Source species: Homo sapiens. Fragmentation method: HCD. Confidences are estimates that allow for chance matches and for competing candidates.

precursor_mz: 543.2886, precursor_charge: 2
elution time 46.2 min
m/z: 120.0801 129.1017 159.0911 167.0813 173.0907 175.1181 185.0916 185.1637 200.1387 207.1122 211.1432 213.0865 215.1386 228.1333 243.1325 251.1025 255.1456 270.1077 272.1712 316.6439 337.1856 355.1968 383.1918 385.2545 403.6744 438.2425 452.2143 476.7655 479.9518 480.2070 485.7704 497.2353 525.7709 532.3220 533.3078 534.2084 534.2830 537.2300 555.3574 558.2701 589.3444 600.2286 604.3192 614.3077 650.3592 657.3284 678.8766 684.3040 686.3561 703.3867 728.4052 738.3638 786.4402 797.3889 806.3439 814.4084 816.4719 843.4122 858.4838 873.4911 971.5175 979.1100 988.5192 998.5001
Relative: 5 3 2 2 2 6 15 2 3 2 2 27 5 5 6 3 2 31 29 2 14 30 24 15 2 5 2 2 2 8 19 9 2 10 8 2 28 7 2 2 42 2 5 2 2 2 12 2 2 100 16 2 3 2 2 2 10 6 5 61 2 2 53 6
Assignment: PDGINGFIPR, probability 50%; alternatively PDGINGFLPR, probability 50%
Neutral mass: 1084.563 Da
Peaks accounted for, taking the likeliest candidate: 120.0801 = imm F; 175.1181 = y1; 185.0916 = a2; 200.1387 = internal IN-CO; 211.1432 = internal IP; 213.0865 = b2; 228.1333 = internal IN; 255.1456 = y2-NH3; 270.1077 = b3; 272.1712 = y2; 355.1968 = a4; 383.1918 = b4; 385.2545 = y3; 480.2070 = b5-NH3; 497.2353 = b5; 532.3220 = y4; 534.2830 = precursor-H2O(2+); 537.2300 = b6-NH3; 589.3444 = y5; 684.3040 = b7-NH3; 686.3561 = y6-NH3; 703.3867 = y6; 797.3889 = b8-NH3; 814.4084 = b8; 816.4719 = y7; 873.4911 = y8; 988.5192 = y9